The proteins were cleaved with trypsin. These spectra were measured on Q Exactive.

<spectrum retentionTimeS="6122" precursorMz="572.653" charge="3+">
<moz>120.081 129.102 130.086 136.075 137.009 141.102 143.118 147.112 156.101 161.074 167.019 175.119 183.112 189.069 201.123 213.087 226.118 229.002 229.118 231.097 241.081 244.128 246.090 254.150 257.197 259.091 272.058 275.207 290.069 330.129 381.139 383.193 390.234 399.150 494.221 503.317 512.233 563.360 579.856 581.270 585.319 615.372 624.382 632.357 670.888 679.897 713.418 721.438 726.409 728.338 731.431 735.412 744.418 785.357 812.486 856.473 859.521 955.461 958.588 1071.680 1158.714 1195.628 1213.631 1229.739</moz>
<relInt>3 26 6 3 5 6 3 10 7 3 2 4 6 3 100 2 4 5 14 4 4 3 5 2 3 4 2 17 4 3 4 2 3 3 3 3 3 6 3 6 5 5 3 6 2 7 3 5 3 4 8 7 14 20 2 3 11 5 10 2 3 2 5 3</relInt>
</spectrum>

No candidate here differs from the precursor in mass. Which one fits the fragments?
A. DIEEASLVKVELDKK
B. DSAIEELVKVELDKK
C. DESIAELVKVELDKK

The answer is A, DIEEASLVKVELDKK.

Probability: 99%
Ions assigned: y1 (147.11) | y2 (275.21) | y3 (390.23) | y4 (503.32) | y5 (632.36) | y6 (731.43) | y7 (859.52) | y8 (958.59) | y9 (1071.68) | y10 (1158.71) | y10^2 (579.86) | y11 (1229.74) | y11^2 (615.37) | y12^2 (679.90) | y13^2 (744.42) | b2 (229.12) | b11 (1213.63) | y1-H2O (129.10) | y1-NH3 (130.09) | y2-H2O (257.20) | y6-H2O (713.42) | y12-H2O^2 (670.89) | y13-H2O^2 (735.41) | b11-H2O (1195.63) | a2 (201.12) | int(EE-CO) (231.10) | int(EE-H2O) (241.08) | int(DK) (244.13) | int(EE) (259.09) | int(EEA) (330.13)